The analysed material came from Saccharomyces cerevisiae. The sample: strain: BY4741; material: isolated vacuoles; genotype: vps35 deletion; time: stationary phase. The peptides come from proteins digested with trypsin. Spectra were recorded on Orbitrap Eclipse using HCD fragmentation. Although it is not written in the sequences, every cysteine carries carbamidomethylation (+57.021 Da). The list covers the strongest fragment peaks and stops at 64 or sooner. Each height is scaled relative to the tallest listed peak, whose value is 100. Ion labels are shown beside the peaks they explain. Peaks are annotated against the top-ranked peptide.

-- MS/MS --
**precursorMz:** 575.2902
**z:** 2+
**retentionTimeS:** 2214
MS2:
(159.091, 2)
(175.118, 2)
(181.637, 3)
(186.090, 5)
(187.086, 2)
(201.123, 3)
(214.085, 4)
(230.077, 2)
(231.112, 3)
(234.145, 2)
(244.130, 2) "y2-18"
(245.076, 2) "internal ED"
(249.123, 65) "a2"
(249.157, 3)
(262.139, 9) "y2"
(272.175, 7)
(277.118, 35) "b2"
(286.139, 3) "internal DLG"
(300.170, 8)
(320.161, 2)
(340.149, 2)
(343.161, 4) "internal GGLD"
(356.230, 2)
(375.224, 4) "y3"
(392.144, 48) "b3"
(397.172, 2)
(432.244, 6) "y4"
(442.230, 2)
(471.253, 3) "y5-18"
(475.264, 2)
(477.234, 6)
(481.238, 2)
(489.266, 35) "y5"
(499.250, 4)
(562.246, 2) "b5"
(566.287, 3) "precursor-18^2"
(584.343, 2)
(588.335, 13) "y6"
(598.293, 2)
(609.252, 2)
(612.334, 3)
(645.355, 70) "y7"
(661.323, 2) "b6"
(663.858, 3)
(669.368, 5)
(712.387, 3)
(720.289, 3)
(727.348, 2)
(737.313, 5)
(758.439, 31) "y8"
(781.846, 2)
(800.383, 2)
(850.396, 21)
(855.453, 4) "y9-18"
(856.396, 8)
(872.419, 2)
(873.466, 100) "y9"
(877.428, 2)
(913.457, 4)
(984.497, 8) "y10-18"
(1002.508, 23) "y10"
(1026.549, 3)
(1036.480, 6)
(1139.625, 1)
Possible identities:
1) FEDLGVGGLDK	confident
Modified residues: none
Error: -4.8 ppm
Share of listed intensity explained: 76%
Backbone bonds with an ion: 9 of 10
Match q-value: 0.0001
Observed mass: 1148.566 Da
Stretches of unproven order: D10-K11
Apparently also in the isolation window: IWLQEMDSK, charge 2, m/z 575.28; its peaks: y2 234.145, b2 300.170, y5 609.252, y6 737.313, y7 850.396, y8 1036.480